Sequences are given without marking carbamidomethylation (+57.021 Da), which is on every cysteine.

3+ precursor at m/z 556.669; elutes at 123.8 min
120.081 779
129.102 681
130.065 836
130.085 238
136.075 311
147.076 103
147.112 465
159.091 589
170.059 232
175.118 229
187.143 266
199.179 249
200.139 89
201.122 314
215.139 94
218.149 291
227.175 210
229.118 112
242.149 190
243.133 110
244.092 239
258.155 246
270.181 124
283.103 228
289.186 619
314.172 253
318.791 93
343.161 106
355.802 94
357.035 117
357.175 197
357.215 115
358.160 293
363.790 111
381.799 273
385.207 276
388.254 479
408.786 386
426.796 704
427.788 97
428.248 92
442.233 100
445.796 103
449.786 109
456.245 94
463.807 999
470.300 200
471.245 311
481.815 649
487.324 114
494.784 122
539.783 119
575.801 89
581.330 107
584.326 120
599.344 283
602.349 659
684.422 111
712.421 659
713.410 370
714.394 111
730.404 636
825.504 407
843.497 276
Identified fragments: y1-H2O+ at 129.102 | y1-NH3+ at 130.085 | y1+ at 147.112 | y2-H2O+ at 200.139 | y2-NH3+ at 201.122 | y2+ at 218.149 | internal VAA at 242.149 | internal VVA at 270.181 | y3+ at 289.186 | internal DVV at 314.172 | internal QDV at 343.161 | internal LQD at 357.175 | b3+ at 357.215 | internal DLE at 358.160 | internal DVVA at 385.207 | y4+ at 388.254 | internal LQDV at 456.245 | b4+ at 470.300 | internal DLEL at 471.245 | y5+ at 487.324 | b5-H2O+ at 581.330 | b5+ at 599.344 | y6+ at 602.349 | a6+ at 684.422 | b6+ at 712.421 | y7+ at 730.404 | b7+ at 825.504 | y8+ at 843.497
Best match: LKDLELLLQDVVAAK
Assignment confidence: confident, 99%
Share of listed intensity explained: 47%; Bonds covered: 12 of 14; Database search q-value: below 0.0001; Measured neutral mass: 1666.985 Da; Stretches of unproven order: L1-D3

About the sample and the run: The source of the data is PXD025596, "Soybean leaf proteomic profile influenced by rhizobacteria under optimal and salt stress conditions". The sample analysed here came from Glycine max. Sample conditions: material: leaf; setting: growth chamber, vermiculite; time: 28 days after planting. The enzyme used for digestion was trypsin. Acquisition was done on Q Exactive HF.